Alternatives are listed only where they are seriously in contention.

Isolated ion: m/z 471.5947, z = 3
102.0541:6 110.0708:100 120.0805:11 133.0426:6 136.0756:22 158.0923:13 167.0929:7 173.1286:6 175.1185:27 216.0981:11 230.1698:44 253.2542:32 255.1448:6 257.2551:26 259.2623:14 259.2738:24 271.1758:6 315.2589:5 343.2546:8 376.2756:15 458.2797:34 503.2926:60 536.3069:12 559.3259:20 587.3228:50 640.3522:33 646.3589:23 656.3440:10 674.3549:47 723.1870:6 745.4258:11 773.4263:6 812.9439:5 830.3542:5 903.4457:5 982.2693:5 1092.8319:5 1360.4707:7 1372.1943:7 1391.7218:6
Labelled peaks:
* 102.0541 = immonium E
* 110.0708 = immonium H
* 158.0923 = y1-NH3
* 175.1185 = y1
* 216.0981 = int. SQ
* 230.1698 = intact tag
* 271.1758 = y2-NH3
* 315.2589 = a1
* 343.2546 = b1
* 458.2797 = b2
* 503.2926 = y4
* 559.3259 = a3
* 587.3228 = b3
* 640.3522 = y5
* 646.3589 = a4
* 656.3440 = b4-H2O
* 674.3549 = b4
* 745.4258 = a5
* 773.4263 = b5
Call: [+229.1629]-IDESVHSQLR
How sure: firm, 99%
Mods: a TMT 6/10/11-plex tag on the N-terminus | Chemical formula: C57[13C]4H102N17[15N]O20 | Error: +0.0 ppm | Bonds covered: 7 of 9 | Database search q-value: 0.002 | Measured neutral mass: 1411.762 Da

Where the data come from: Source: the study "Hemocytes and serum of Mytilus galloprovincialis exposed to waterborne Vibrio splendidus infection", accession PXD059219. Derived from Mytilus galloprovincialis. The sample: run type: fraction series; material: hemocytes; tmt mix: 5 control and 5 Vibrio splendidus infected pools; fraction: high pH fraction 3. Digestion of the proteins employed trypsin. Spectra from LTQ Orbitrap Elite.